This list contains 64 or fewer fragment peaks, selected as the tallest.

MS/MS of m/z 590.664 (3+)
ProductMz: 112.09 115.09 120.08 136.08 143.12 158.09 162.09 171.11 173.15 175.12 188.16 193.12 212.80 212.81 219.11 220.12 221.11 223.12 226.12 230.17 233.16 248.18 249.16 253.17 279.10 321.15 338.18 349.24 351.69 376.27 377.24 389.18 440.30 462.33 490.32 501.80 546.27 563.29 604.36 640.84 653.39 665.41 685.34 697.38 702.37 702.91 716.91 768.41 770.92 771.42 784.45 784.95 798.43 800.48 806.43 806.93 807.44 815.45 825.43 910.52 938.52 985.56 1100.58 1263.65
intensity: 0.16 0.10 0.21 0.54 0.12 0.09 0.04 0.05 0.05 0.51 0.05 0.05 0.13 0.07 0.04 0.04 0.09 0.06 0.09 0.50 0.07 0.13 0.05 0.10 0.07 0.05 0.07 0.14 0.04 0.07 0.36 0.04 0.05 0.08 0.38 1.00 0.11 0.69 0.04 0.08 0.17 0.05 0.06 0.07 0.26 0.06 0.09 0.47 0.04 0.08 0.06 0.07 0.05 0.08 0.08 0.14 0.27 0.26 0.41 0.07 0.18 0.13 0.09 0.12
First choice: [TMT6plex]-FIYDGLIRPQYR
Conf.: 0.99
PTMs: a TMT 6/10/11-plex tag on the N-terminus | Molecular formula: C81[13C]4H129N20[15N]O20 | Monoisotopic mass: 1768.9827 Da | Explained intensity: 78% | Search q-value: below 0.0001 | Species: Equus caballus | Order taken from the database: I7-R8, P9-Q10
Fragment matches:
- imm R-NH3, 112.09
- imm F, 120.08
- imm Y, 136.08
- int GL-CO, 143.12
- y1-NH3, 158.09
- int GL, 171.11
- y1, 175.12
- int PQ, 226.12
- intact tag, 230.17
- int YD, 279.10
- y2-NH3, 321.15
- y2, 338.18
- a1, 349.24
- y5-NH3^2+, 351.69
- b1, 377.24
- int PQY, 389.18
- int GLIR, 440.30
- a2, 462.33
- b2, 490.32
- y8^2+, 501.80
- y4-NH3, 546.27
- y4, 563.29
- b8^2+, 604.36
- y10^2+, 640.84
- b3, 653.39
- y11^2+, 697.38
- y5-NH3, 702.37
- b10^2+, 716.91
- b4, 768.41
- y6-NH3, 815.45
- b5, 825.43
- a6, 910.52
- b6, 938.52
- y8-NH3, 985.56
- y9-NH3, 1100.58
- y10-NH3, 1263.65

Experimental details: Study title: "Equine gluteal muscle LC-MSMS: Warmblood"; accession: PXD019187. The origin of the sample is Equus caballus. The digesting enzyme was trypsin. MS instrument: Q Exactive HF.